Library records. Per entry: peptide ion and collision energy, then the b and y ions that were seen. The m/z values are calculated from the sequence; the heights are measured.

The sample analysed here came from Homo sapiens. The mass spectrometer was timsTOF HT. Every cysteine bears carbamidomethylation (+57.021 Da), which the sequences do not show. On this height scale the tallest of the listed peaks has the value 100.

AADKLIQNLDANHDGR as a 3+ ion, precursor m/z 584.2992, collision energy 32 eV
232.140 48 y2
370.719 37 b7²⁺
386.203 50 b4
427.740 43 b8²⁺
484.226 33 y4
499.287 75 b5
506.234 35 y9²⁺
570.263 40 y10²⁺
598.269 23 y5
612.372 20 b6
626.805 86 y11²⁺
669.306 13 y6
683.347 64 y12²⁺
740.430 15 b7
747.395 100 y13²⁺
760.379 69 b14²⁺
784.333 15 y7
854.473 15 b8
897.417 32 y8
967.557 25 b9
1011.460 12 y9
1139.519 42 y10

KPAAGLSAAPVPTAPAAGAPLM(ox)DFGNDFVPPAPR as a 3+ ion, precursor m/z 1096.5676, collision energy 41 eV
226.155 4 b2
272.172 9 y2
297.192 3 b3
440.262 2 y4
482.285 4 b11²⁺
530.811 5 b12²⁺
537.314 100 y5
581.335 7 b13²⁺
616.854 5 b14²⁺
625.367 2 b7
636.383 2 y6
665.380 6 b15²⁺
696.404 3 b8
700.898 3 b16²⁺
736.417 5 b17²⁺
739.840 4 y13²⁺
764.928 8 b18²⁺
767.441 8 b9
783.451 2 y7
800.446 7 b19²⁺
844.909 8 y15²⁺
848.973 4 b20²⁺
864.494 3 b10
880.427 5 y16²⁺
898.478 2 y8
905.515 1 b21²⁺
908.938 3 y17²⁺
944.457 5 y18²⁺
963.562 9 b11
979.032 5 b22²⁺
1012.521 1 y9
1028.501 6 y20²⁺
1036.546 4 b23²⁺
1060.615 3 b12
1064.020 7 y21²⁺
1069.542 4 y10
1110.080 3 b24²⁺
1114.544 4 y22²⁺
1138.591 1 b25²⁺
1161.663 2 b13
1163.070 2 y23²⁺
1195.612 2 b26²⁺
1216.611 1 y11
1232.700 4 b14
1253.126 5 b27²⁺
1261.131 2 y25²⁺
1296.649 4 y26²⁺
1326.660 2 b28²⁺
1331.638 2 y12
1375.684 2 y28²⁺
1376.194 18 b29²⁺
1400.790 4 b16
1424.721 2 b30²⁺
1460.737 2 y30²⁺
1471.827 2 b17
1473.247 2 b31²⁺
1478.673 1 y13
1508.766 1 b32²⁺
1528.848 1 b18
1591.757 2 y14
1599.885 2 b19
1688.810 1 y15

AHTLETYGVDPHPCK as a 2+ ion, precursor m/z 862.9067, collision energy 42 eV
310.151 100 b3
404.196 35 y3
638.308 71 y5
816.389 35 b7
1516.710 94 y13

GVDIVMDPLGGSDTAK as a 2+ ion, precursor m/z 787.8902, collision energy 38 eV
272.124 84 b3
385.208 100 b4
434.225 29 y4
484.277 65 b5
521.257 53 y5
578.278 29 y6
615.317 55 b6
635.299 52 y7
748.384 61 y8
845.436 43 y9
960.463 35 y10
997.502 24 b10
1091.504 34 y11
1190.572 29 y12

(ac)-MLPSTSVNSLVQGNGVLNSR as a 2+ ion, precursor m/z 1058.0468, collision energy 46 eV
262.151 33 y2
376.194 97 y3
489.278 100 y4
588.346 39 y5
645.368 66 y6
758.375 53 b7
759.411 69 y7
816.432 71 y8
872.418 38 b8
944.491 40 y9
959.450 28 b9
1043.559 52 y10
1156.643 29 y11
1243.675 31 y12

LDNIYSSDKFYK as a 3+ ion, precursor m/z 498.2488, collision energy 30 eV
310.176 78 y2
343.161 80 b3
394.203 88 y6²⁺
519.251 72 y8²⁺
585.340 47 y4
690.328 100 y11²⁺
787.398 48 y6
874.430 53 y7
1037.494 40 y8

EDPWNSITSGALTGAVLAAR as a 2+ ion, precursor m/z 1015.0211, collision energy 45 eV
246.156 100 y2
342.130 73 b3
430.277 75 y4
528.209 31 b4
657.404 43 y7
729.284 60 b6
758.452 36 y8
842.368 27 b7
871.536 25 y9
942.573 48 y10
999.595 22 y11
1086.627 22 y12
1187.674 24 y13

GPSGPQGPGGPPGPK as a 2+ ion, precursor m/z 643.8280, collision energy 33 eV
301.187 100 y3
396.188 46 b5
398.240 17 y4
495.293 29 y5
524.246 33 b6
552.314 24 y6
581.268 30 b7
609.336 20 y7
706.388 22 y8
763.410 20 y9
792.363 37 b10
891.468 14 y10
986.469 20 b12
988.521 20 y11
1045.542 23 y12
1132.575 39 y13

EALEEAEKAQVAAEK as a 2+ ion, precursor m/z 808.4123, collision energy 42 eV
276.155 64 y2
314.171 80 b3
347.193 85 y3
443.214 45 b4
517.298 100 y5
572.256 34 b5
643.293 49 b6
716.394 46 y7
772.336 40 b7
844.489 68 y8
973.531 45 y9
1044.568 45 y10
1099.527 35 b10

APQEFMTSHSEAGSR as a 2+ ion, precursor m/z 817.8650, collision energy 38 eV
390.210 48 y4
426.198 39 b4
519.252 26 y5
573.267 27 b5
606.284 51 y6
704.307 42 b6
743.343 40 y7
805.355 39 b7
830.375 64 y8
931.423 66 y9
1029.446 42 b9
1062.463 100 y10
1116.478 52 b10
1209.532 47 y11
1316.558 27 b12

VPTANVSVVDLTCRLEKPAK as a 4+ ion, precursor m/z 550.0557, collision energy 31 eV
315.203 51 y3
369.213 63 b4
443.298 40 y4
483.256 100 b5
501.282 28 y8²⁺
551.805 69 y9²⁺
582.325 22 b6
608.348 66 y10²⁺
665.861 53 y11²⁺
669.357 39 b7
715.395 27 y12²⁺
764.929 45 y13²⁺
768.425 25 b8
808.445 24 y14²⁺
1001.044 28 y18²⁺

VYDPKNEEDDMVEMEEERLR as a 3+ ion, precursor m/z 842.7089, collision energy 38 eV
378.166 33 b3
475.219 63 b4
546.261 94 y8²⁺
603.251 76 b10²⁺
661.316 80 y10²⁺
717.357 65 b6
718.829 55 y11²⁺
776.343 89 y12²⁺
846.399 68 b7
905.385 64 y14²⁺
962.407 40 y15²⁺
1074.980 36 y17²⁺
1090.469 24 b9
1132.494 100 y18²⁺

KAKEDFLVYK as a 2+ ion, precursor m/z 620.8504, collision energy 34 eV
310.176 83 y2
328.234 38 b3
409.245 43 y3
457.277 45 b4
522.329 100 y4
572.304 84 b5
669.397 70 y5
719.372 35 b6
784.424 51 y6
832.456 28 b7
913.467 19 y7
931.525 17 b8
1041.562 34 y8
1094.588 48 b9
1112.599 70 y9

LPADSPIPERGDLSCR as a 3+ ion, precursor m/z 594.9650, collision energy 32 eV
422.182 25 y3
484.240 37 b5
535.266 27 y4
545.259 40 y9²⁺
581.293 27 b6
650.327 100 y11²⁺
693.843 51 y12²⁺
694.377 39 b7
751.357 32 y13²⁺
786.875 97 y14²⁺
835.402 17 y15²⁺